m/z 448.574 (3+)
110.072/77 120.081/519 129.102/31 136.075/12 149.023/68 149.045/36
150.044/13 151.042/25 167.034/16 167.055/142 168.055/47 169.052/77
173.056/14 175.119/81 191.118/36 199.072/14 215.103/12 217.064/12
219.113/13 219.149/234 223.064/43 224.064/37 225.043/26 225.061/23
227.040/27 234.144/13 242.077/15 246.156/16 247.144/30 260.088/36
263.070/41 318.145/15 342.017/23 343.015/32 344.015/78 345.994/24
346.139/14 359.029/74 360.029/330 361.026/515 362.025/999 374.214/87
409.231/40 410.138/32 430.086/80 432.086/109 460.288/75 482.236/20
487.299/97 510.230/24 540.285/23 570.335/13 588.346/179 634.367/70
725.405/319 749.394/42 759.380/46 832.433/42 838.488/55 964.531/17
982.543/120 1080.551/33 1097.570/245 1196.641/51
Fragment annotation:
110.072: imm. H
120.081: imm. F
175.119: y(1)
219.149: a(2)
242.077: int DGS-H2O
247.144: b(2)
260.088: int DGS
460.288: y(4)
540.285: y(10)-H2O^2
570.335: y(5)-H2O
588.346: y(5)
725.405: y(6)
838.488: y(7)
964.531: y(9)-H2O
982.543: y(9)
1080.551: y(10)-NH3
1097.570: y(10)
1196.641: y(11)
ID: FVDGSLHQTAIR (99%)
Mods: none | Calculated mass: 1342.6993 Da | Matched intensity: 37% | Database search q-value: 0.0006 | Neutral mass: 1342.700 Da | Specificity: one end was not made by the enzyme

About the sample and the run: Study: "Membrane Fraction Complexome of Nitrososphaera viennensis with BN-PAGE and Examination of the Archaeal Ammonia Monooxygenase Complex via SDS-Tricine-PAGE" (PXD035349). The sample comes from Nitrososphaera viennensis EN76. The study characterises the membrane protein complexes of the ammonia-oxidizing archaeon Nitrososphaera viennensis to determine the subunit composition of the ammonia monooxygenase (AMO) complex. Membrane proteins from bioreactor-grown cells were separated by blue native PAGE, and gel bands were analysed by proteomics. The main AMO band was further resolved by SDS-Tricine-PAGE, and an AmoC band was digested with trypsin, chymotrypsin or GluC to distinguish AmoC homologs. Sample conditions: strain: EN76; material: membrane fraction; medium: freshwater medium with ammonium chloride and pyruvate; setting: continuous bioreactor culture; extract: n-dodecyl-beta-D-maltoside solubilised membrane proteins, gel bands. The proteins had been digested by trypsin. The experiment used Q Exactive HF as its mass spectrometer. Note that fragments of known charge are reported as if singly charged.